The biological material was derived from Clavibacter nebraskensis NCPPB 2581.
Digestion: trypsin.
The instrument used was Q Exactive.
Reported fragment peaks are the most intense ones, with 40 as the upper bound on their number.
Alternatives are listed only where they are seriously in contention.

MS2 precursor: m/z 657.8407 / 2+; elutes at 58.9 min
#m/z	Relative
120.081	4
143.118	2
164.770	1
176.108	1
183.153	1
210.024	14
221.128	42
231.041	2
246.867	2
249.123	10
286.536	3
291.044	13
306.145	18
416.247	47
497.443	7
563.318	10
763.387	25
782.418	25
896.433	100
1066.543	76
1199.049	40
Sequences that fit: {"TFGIDAFFPTAK": "strong"}
Matched intensity: 69%
Bond coverage: 5 of 11
Residues whose order the peaks leave open: T1-F2, D5-F7, P9-K12
Annotated peaks: 120.08 [immonium F]; 221.13 [a2]; 249.12 [b2]; 306.15 [b3]; 416.25 [y4]; 563.32 [y5]; 896.43 [y8]; 1066.54 [y10]